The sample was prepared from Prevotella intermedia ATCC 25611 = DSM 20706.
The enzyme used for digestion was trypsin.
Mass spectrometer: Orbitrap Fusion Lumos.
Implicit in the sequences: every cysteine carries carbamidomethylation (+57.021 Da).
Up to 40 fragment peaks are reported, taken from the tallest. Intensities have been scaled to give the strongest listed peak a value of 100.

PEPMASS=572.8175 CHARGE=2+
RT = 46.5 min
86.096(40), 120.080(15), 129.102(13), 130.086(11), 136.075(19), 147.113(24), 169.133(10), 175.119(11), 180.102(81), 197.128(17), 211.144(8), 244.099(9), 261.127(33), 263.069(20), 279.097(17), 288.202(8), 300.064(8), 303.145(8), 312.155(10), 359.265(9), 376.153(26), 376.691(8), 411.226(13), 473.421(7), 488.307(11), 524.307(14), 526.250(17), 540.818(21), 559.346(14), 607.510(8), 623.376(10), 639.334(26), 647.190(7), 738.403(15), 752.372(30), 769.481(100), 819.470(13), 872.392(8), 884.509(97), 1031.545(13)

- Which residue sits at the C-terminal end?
  Lysine, written K.

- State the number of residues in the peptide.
  Residue count: 10.

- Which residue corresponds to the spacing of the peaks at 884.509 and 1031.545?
  The match is methionine (M) with oxidation: gap 147.036, residue mass 147.035.

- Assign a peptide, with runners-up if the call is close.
  #1 LM(ox)DPLAELVK (high)

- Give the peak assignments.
  y7 = 769.481, y8 = 884.509, Imm-L/I = 86.096, b2 = 261.127, b3 = 376.153, y1 = 147.113, precursor-64^2+ = 540.818, M(ox)D internal = 263.069, b2-64 = 197.128, y5 = 559.346, PLAEL internal = 524.307, PLAE internal = 411.226, y9 = 1031.545, y1-18 = 129.102, y1-17 = 130.086, y4 = 488.307, b3-64 = 312.155, PLAELV internal = 623.376, y3 = 359.265, PL internal = 211.144

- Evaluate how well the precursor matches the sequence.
  Taking 572.8178 as the calculated m/z, the error equals -0.4 ppm.

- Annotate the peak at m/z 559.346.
  m/z 559.346, ion y5, the last 5 residues (AELVK), charge 1+.

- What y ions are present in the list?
  y1, y3, y4, y5, y7, y8 and y9.

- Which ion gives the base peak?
  The m/z 769.481 peak is y7, meaning the last 7 residues (PLAELVK), charge 1+.